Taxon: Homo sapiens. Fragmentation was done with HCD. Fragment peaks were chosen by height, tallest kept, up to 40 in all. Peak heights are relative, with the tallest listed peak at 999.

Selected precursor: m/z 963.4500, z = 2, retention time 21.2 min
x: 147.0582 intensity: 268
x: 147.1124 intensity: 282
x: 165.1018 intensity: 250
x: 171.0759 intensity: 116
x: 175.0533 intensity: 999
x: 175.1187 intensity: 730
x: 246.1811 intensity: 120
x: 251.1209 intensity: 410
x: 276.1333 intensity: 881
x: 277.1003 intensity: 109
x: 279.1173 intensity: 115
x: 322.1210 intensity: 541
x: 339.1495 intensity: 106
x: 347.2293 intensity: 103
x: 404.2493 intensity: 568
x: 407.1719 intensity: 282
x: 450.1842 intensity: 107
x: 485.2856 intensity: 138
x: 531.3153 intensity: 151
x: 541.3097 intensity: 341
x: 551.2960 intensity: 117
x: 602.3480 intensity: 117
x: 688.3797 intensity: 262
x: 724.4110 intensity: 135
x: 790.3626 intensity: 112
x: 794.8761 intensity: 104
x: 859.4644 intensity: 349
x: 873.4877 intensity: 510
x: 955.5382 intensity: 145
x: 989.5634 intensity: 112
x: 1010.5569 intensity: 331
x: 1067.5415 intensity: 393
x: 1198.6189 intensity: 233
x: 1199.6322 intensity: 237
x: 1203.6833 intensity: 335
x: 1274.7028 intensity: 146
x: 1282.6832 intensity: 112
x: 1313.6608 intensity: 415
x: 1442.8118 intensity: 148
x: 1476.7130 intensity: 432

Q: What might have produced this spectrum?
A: (+43.01)-MFQYDSTHGKFHGTVK
P(correct): 99%

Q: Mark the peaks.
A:
* 147.0582 = a1
* 147.1124 = y1
* 175.0533 = b1
* 246.1811 = y2
* 276.1333 = int FQ
* 322.1210 = b2
* 347.2293 = y3
* 404.2493 = y4
* 450.1842 = b3
* 541.3097 = y5
* 688.3797 = y6
* 873.4877 = y8
* 1010.5569 = y9
* 1198.6189 = y11
* 1199.6322 = y11 M+1
* 1313.6608 = y12
* 1476.7130 = y13